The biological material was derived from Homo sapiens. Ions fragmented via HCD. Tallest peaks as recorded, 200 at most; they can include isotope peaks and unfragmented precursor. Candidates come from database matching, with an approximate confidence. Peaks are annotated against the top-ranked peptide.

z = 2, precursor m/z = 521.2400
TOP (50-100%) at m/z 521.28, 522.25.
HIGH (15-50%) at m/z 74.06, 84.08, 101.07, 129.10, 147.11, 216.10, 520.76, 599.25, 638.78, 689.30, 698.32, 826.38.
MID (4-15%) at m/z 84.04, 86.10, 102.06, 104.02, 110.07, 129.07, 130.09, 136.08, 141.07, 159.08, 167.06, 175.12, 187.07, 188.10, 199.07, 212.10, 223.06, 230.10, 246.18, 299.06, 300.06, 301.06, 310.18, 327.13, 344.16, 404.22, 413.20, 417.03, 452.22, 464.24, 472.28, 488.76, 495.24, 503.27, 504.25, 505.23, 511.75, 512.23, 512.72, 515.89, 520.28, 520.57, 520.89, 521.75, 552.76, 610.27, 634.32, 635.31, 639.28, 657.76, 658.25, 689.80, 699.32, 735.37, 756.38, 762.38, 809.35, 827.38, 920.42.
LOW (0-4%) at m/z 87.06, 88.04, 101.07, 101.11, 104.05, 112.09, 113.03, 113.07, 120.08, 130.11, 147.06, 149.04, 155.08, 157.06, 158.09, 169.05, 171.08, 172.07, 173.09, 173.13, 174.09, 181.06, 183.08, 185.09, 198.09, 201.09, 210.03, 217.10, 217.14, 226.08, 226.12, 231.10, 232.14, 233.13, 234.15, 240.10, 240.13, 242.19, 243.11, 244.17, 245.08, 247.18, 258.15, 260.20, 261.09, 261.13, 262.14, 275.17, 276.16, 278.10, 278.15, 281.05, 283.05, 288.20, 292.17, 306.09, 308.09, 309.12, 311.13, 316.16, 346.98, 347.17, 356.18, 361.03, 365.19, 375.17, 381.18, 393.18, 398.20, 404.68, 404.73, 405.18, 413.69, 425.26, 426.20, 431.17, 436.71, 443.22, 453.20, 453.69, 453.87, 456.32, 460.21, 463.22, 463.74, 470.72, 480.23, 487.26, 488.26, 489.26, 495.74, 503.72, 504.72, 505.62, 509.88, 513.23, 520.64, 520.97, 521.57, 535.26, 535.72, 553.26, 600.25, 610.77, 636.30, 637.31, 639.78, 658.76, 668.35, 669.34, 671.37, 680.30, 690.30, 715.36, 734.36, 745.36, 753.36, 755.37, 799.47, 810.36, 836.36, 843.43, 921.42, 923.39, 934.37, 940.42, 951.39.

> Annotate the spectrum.
129.10,y1-H2O
147.11,y1
74.06,a1
826.38,y7
84.08,immonium K-NH3
216.10,b2
599.25,y5
101.07,immonium Q
698.32,y6
84.04,immonium Q-NH3
130.09,y1-NH3
827.38,y7 M+1
512.23,precursor-H2O²⁺
199.07,b2-NH3
344.16,b3
699.32,y6 M+1
452.22,y4
809.35,y7-NH3
762.38,y7-CH4SO
327.13,b3-NH3
188.10,a2
600.25,y5 M+1
535.26,y5-CH4SO
375.17,int QVM[+15.9949]
413.69,y7²⁺
365.19,y3
87.06,immonium N
405.18,y7-NH3²⁺
278.15,y2
104.05,immonium M
198.09,b2-H2O
923.39,y8-NH3
470.72,y8²⁺
316.16,a3
130.11,y1-H2O M+1
426.20,b4-NH3
217.10,b2 M+1
101.11,immonium K
940.42,y8
443.22,b4
261.13,y2-NH3
347.17,y3-H2O
810.36,y7-NH3 M+1

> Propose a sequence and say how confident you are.
TNQVM[+15.9949]SSMK
How sure: 99%

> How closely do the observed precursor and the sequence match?
The error is +2.3 ppm, given a calculated m/z of 521.2388.

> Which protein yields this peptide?
RUN and FYVE domain-containing protein 1 (RUFY1, Q96T51), residues 491 to 499.

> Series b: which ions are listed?
b2, b3 and b4.

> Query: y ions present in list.
y1, y2, y3, y4, y5, y6, y7 and y8.